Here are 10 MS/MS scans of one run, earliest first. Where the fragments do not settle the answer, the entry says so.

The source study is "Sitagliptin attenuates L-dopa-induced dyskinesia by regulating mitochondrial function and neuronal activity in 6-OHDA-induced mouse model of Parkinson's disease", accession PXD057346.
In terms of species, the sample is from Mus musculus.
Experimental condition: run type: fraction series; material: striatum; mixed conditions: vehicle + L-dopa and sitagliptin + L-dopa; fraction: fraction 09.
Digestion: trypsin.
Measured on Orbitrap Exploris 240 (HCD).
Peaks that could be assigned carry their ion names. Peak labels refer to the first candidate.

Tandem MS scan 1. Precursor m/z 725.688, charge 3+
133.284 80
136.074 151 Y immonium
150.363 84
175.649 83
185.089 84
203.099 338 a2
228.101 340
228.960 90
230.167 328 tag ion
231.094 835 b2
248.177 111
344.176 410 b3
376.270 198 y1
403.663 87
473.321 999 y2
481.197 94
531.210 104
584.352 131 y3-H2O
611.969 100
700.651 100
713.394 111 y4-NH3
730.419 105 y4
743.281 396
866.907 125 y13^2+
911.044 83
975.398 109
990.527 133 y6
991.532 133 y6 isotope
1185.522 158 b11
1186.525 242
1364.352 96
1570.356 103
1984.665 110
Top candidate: TEIVPDRDGSDPYQEPK[+229.1629] (90%)

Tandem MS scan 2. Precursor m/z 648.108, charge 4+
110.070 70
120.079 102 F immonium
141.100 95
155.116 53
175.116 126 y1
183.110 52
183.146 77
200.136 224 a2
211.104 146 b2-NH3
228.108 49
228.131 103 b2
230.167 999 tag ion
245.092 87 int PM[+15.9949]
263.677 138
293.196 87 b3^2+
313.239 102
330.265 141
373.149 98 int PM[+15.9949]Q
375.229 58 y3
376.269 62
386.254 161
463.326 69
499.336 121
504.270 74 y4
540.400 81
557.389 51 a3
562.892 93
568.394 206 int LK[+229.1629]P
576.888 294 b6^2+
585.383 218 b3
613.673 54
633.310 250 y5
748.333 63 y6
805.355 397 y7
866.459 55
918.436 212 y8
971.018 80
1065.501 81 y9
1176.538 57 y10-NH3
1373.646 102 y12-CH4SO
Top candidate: NLK[+229.1629]PIK[+229.1629]PM[+15.9949]QFLGDEETVR (95%)

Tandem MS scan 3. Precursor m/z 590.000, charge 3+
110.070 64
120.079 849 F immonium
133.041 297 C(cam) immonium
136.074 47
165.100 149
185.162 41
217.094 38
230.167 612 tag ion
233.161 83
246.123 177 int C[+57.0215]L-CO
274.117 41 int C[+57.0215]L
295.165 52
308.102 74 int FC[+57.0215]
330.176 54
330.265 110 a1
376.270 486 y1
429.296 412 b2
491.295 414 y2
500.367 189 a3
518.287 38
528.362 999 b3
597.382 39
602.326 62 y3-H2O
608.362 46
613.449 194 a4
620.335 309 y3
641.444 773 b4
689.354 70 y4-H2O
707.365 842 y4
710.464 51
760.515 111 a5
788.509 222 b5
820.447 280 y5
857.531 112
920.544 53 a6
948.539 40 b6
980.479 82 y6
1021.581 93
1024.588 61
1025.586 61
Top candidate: K[+229.1629]AVLFC[+57.0215]LSEDK[+229.1629] (95%)

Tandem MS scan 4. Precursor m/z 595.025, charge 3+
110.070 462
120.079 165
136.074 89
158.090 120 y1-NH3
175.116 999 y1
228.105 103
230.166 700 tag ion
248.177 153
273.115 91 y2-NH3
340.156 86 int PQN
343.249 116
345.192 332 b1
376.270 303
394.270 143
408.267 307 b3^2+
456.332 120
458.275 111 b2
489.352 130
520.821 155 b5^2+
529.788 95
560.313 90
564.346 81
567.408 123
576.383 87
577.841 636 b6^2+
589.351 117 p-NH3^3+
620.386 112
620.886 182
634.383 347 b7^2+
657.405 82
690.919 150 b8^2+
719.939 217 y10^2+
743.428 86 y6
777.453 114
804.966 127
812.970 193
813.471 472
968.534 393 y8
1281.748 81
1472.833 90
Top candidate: [+229.1629]-DLK[+229.1629]PQNLLIN[+0.9840]R (99%)

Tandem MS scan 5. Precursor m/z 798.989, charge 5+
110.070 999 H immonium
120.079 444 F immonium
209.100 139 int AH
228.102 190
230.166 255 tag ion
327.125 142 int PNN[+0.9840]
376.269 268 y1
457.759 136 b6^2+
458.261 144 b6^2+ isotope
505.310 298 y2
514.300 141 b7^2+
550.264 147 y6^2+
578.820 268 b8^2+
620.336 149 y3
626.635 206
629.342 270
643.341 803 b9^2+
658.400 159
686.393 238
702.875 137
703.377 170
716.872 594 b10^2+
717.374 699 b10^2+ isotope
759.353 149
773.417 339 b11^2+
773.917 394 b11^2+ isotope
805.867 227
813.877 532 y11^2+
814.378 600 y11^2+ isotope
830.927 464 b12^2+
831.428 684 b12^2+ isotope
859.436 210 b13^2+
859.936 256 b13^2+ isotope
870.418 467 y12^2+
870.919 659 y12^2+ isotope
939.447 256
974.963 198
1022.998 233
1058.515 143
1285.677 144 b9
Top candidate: [+229.1629]-TNRLAELEEFIN[+0.9840]GPNN[+0.9840]AHIQQVGDRC[+57.0215]YDEK[+229.1629] (40%); alternatively [+229.1629]-TNRLAELEEFIN[+0.9840]GPN[+0.9840]NAHIQQVGDRC[+57.0215]YDEK[+229.1629] (30%); alternatively [+229.1629]-TNRLAELEEFIN[+0.9840]GPNNAHIQQVGDRC[+57.0215]YDEK[+229.1629] picked at isotope +1 (10%); alternatively something unlisted (20%)

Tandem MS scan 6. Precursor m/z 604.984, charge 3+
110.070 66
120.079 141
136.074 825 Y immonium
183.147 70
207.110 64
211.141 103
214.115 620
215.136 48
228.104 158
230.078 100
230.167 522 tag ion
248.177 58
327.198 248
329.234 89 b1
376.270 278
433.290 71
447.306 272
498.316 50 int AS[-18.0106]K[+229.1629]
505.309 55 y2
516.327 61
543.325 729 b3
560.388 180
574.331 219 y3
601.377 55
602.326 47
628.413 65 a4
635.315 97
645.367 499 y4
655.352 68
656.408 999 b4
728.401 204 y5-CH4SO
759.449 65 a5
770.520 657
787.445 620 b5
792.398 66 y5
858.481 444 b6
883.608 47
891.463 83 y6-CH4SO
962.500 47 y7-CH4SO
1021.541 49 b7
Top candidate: [+229.1629]-VVDLMAYM[+15.9949]AS[-18.0106]K[+229.1629]E (85%); alternatively something unlisted (15%)

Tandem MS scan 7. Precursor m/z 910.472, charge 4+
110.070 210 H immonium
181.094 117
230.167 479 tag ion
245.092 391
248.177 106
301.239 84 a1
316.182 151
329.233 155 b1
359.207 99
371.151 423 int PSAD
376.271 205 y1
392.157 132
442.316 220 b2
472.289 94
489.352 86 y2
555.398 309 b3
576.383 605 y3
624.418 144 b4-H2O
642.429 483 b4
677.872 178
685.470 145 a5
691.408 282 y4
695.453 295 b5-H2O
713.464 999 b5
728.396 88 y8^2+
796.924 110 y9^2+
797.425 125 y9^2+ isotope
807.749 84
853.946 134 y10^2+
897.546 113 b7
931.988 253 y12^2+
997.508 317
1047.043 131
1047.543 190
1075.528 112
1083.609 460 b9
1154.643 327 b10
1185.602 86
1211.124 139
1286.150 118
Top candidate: [+229.1629]-VIISAPSADAPMFVM[+15.9949]GVNHEK[+229.1629]YDN[+0.9840]SLK[+229.1629] picked at isotope +1 (85%); alternatively something unlisted (15%)

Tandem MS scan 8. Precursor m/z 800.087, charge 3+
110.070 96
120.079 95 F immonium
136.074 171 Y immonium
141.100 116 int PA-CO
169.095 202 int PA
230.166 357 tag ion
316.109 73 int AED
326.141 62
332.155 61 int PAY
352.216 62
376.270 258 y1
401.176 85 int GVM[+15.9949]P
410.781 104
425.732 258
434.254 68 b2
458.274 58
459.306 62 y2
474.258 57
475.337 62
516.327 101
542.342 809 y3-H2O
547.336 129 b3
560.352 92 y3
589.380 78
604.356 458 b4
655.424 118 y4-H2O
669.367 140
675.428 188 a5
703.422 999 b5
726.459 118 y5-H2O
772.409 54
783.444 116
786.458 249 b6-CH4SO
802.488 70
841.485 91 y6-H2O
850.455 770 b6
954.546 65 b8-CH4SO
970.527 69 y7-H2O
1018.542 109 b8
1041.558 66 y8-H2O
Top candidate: [+229.1629]-GFLGVM[+15.9949]PAYSAAEDALTT[-18.0106]K[+229.1629] (80%); alternatively [+229.1629]-GFLGVM[+15.9949]PAYSAAEDALT[-18.0106]TK[+229.1629] (5%)
The peaks do not settle the modification site.

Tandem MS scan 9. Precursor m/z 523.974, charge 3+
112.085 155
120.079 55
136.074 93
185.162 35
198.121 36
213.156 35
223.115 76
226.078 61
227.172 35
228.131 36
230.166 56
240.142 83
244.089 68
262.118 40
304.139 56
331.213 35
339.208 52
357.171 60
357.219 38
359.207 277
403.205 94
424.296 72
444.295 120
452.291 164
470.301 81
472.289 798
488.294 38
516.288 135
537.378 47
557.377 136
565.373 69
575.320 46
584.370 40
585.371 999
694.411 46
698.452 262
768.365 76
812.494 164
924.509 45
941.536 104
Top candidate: no reliable match

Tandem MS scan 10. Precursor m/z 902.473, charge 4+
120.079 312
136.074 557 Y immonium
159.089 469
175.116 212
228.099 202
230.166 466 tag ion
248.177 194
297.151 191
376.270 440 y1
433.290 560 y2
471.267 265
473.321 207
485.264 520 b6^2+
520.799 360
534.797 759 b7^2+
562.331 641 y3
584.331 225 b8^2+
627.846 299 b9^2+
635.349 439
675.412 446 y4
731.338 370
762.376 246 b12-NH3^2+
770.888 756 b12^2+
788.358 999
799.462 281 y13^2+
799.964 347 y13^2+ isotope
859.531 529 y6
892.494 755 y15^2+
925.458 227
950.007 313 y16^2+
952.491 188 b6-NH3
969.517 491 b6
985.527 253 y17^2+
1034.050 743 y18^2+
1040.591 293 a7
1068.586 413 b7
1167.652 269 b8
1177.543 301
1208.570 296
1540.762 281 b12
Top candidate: [+229.1629]-VRASYYVVSGNDPAN[+0.9840]GEPSRAVLDALLEGK[+229.1629] (90%)